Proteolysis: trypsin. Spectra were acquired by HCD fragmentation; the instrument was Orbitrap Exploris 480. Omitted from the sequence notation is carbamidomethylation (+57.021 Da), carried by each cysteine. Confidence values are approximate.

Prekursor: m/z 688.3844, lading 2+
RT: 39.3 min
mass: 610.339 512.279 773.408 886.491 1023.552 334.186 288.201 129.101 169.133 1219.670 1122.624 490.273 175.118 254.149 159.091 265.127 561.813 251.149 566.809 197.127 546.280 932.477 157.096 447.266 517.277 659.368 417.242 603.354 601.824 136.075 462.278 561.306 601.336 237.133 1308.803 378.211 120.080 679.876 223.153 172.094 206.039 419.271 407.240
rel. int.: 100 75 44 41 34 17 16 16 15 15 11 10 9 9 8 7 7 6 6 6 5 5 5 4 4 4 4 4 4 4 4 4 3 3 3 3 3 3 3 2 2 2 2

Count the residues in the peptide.
The peptide has 12 residues.

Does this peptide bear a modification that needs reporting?
Modifications to report: none.

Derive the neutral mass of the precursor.
The calculation (m/z − 1.00728) × 2 returns 1374.754 Da.

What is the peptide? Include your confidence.
GVPVHINIEEIR
Match confidence: near certain, 99%

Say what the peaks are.
610.34: y10^2+ | 512.28: y8^2+ | 773.41: y6 | 886.49: y7 | 1023.55: y8 | 334.19: int PVH | 288.20: y2 | 129.10: a2 | 169.13: int VP-28 | 1219.67: y10 | 1122.62: y9 | 490.27: b5 | 175.12: y1 | 254.15: b3 | 561.81: y9^2+ | 251.15: int HI | 197.13: int VP | 546.28: y4 | 157.10: b2 | 447.27: int PVHI | 659.37: y5 | 417.24: y3 | 603.35: b6 | 601.82: y10-17^2+ | 462.28: a5 | 561.31: int PVHIN | 601.34: b11^2+ | 237.13: int VH | 679.88: precursor-17^2+ | 223.15: int HI-28

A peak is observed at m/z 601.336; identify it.
The ion observed at m/z 601.336 is b11^2+. It represents the first 11 residues (GVPVHINIEEI), charge 2+.

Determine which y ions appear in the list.
y1, y2, y3, y4, y5, y6, y7, y8, y9 and y10.